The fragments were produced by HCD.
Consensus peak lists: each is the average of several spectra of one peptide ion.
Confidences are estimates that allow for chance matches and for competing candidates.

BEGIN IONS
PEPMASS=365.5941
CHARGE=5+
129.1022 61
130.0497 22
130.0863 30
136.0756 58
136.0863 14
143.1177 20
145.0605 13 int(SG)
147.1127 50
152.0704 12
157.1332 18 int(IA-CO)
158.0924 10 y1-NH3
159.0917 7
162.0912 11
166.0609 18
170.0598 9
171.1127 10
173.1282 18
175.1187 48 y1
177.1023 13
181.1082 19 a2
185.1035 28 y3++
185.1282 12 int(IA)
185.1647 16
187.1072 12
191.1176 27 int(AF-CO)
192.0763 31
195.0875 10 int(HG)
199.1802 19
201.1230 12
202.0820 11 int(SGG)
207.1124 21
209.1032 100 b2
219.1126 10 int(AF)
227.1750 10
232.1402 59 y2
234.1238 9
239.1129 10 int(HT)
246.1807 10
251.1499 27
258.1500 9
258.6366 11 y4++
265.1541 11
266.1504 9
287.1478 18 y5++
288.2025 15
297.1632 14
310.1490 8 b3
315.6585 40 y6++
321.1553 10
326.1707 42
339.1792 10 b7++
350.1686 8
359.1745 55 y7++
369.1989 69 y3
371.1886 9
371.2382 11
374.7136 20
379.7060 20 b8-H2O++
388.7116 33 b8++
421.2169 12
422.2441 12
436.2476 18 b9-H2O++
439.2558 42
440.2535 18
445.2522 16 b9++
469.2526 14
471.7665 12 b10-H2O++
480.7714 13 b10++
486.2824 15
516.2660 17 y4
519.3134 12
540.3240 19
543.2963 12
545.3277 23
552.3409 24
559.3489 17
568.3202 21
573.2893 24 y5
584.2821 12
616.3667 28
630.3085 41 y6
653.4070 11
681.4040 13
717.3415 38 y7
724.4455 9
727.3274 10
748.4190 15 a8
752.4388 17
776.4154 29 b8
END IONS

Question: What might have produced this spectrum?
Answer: AHTGRPGVIAFSGGFHGR (99%)